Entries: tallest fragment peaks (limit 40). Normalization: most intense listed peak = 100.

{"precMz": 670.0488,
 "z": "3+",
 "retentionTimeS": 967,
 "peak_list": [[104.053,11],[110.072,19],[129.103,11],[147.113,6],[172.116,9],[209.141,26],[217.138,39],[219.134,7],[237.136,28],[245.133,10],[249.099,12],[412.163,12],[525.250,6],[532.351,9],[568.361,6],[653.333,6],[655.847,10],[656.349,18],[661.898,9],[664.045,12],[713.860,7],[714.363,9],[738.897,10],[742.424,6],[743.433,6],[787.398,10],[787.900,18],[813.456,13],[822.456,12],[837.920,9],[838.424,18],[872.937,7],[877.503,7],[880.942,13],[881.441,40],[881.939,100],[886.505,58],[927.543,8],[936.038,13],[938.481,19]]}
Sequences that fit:
1. HVKEGDVLRVDLDKGTVK (0.90)
Mods: none | Formula: C87H150N26O28 | Error: +6.6 ppm | Matched intensity: 36% | Source protein: 3-isopropylmalate dehydratase small subunit (leuD, Q6M0Y2) | Organism: Methanococcus maripaludis | Neutral mass: 2007.125 Da | Order not fixed by the main ion series: E4-D13, K14-V17
Marked peaks: 110.072 [H immonium], 129.103 [y_1-H2O], 147.113 [y_1], 209.141 [a_2], 237.136 [b_2], 532.351 [y_5], 664.045 [precursor-H2O³⁺], 738.897 [b_13²⁺], 743.433 [y_7-NH3], 813.456 [y_15-H2O²⁺], 822.456 [y_15²⁺], 877.503 [y_16-H2O²⁺], 886.505 [y_16²⁺], 936.038 [y_17²⁺]

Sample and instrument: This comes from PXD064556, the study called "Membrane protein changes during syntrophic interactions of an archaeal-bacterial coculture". The study's record names Nitratidesulfovibrio vulgaris str. Hildenborough and Methanococcus maripaludis S2. Sample conditions: material: whole cells; medium: CCMA medium, anaerobic, 37 °C; time: stationary phase. Proteolysis was carried out with trypsin. MS2 spectra: HCD, acquired on Orbitrap Exploris 480.